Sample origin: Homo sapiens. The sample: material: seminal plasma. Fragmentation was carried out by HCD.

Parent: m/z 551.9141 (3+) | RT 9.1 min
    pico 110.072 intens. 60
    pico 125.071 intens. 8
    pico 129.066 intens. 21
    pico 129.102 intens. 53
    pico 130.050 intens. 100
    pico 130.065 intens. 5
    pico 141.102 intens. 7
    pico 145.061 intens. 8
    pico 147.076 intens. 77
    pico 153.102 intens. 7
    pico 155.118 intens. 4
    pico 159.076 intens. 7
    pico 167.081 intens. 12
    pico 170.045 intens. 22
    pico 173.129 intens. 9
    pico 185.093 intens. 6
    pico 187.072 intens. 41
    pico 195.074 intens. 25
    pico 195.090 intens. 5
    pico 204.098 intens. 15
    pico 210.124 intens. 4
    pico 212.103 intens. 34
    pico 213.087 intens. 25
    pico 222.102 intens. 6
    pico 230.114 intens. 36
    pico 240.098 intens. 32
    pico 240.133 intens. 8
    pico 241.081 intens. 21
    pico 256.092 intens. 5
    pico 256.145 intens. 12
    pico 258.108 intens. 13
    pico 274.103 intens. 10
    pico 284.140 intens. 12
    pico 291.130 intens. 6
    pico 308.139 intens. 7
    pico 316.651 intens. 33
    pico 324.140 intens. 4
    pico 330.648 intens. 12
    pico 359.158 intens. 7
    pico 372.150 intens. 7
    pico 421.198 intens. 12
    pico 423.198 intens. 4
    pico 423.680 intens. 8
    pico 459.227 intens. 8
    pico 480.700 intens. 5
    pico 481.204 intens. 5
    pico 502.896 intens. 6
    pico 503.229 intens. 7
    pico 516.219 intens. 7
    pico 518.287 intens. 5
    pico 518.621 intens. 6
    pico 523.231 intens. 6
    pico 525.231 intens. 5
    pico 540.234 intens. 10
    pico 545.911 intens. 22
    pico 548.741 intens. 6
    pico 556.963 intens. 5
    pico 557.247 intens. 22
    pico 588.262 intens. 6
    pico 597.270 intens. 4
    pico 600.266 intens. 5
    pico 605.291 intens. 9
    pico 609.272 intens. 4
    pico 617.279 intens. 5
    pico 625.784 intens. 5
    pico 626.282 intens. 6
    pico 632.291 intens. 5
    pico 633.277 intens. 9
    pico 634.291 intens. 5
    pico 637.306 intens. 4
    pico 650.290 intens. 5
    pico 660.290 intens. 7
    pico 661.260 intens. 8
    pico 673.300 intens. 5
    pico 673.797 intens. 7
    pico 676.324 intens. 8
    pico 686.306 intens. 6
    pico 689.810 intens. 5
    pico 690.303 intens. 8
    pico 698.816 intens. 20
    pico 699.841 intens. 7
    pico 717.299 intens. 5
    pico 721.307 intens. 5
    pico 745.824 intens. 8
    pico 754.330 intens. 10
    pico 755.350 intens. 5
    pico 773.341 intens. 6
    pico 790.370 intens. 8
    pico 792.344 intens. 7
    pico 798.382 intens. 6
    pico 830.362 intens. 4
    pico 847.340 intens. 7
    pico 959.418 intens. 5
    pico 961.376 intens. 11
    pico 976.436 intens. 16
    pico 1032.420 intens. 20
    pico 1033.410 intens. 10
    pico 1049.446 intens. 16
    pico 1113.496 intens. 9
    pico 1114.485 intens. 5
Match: QEPWHGENAKGESGQ (confidence 99%)
Elemental formula: C69H100N22O26 | Monoisotopic mass: 1652.7179 Da | Precursor error: +1.5 ppm | Matched intensity: 63% | Order not shown by the fragments: Q1-E2, G6-E7, K10-E12
Ion assignments:
  110.07 Imm-H
  129.07 y1-H2O
  130.05 y1-NH3
  145.06 internal SG
  147.08 y1
  187.07 y2-NH3
  195.09 internal HG
  204.10 y2
  230.11 a2
  240.10 b2-H2O
  241.08 b2-NH3
  256.15 internal PW-CO
  258.11 b2
  274.10 y3-NH3
  284.14 internal PW
  291.13 y3
  330.65 b5-H2O++
  359.16 b6-H2O++
  372.15 internal GENA
  421.20 internal PWH
  423.68 b7-H2O++
  480.70 b8-H2O++
  481.20 b8-H2O++ 13C
  516.22 b9-H2O++
  523.23 b4-H2O
  525.23 b9++
  545.91 precursor-H2O+++
  548.74 y11-NH3++
  557.25 y11++
  588.26 y6-NH3
  605.29 y6
  609.27 b11-NH3++
  650.29 y12++
  660.29 b5-H2O
  673.30 b12-H2O++
  673.80 b12-NH3++
  676.32 y7
  689.81 y13-H2O++
  690.30 y13-NH3++
  698.82 y13++
  721.31 internal PWHGEN
  745.82 b14-NH3++
  754.33 b14++
  773.34 y8-NH3
  790.37 y8
  847.34 b7-NH3
  961.38 b8-NH3
  976.44 y10
  1032.42 b9-NH3
  1049.45 b9
  1113.50 y11